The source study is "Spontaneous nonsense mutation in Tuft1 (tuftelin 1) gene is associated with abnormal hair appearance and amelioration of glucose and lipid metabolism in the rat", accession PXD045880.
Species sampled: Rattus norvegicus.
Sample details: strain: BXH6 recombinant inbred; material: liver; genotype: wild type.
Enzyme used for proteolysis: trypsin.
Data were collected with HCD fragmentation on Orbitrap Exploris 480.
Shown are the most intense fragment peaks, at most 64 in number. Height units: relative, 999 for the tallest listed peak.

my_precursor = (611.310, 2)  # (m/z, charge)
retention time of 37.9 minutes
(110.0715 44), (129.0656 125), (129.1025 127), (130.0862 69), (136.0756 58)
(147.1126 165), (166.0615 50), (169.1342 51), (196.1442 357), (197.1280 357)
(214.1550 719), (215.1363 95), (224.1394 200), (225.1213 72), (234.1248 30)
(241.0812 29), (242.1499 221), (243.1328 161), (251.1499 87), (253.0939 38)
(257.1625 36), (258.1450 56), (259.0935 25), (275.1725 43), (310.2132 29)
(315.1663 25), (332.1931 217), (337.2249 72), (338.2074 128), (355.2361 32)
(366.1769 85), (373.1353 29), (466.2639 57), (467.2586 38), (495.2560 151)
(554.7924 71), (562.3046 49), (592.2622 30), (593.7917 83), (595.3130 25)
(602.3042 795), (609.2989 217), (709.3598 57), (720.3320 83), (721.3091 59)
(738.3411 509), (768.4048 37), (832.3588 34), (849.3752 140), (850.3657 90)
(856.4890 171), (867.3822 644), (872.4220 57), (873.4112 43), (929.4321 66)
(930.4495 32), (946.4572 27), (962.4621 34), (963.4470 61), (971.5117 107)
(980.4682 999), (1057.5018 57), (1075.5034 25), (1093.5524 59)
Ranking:
1) QILEENYGQK: confident
Chemical formula: C53H84N14O19 | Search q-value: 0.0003 | Measured neutral mass: 1220.605 Da
Annotated peaks: {"147.1126": "y1", "275.1725": "y2", "332.1931": "y3", "495.2560": "y4", "609.2989": "y5", "738.3411": "y6", "867.3822": "y7", "980.4682": "y8", "1093.5524": "y9", "242.1499": "b2", "355.2361": "b3", "1075.5034": "b9", "129.1025": "y1-H2O", "130.0862": "y1-NH3", "257.1625": "y2-H2O", "258.1450": "y2-NH3", "315.1663": "y3-NH3", "720.3320": "y6-H2O", "721.3091": "y6-NH3", "849.3752": "y7-H2O", "850.3657": "y7-NH3", "962.4621": "y8-H2O", "963.4470": "y8-NH3", "224.1394": "b2-H2O", "225.1213": "b2-NH3", "337.2249": "b3-H2O", "338.2074": "b3-NH3", "466.2639": "b4-H2O", "595.3130": "b5-H2O", "872.4220": "b7-H2O", "929.4321": "b8-H2O", "1057.5018": "b9-H2O", "214.1550": "a2", "602.3042": "prec-H2O++", "241.0812": "internal-EE-H2O", "243.1328": "internal-LE", "259.0935": "internal-EE", "373.1353": "internal-EEN", "136.0756": "immonium Y"}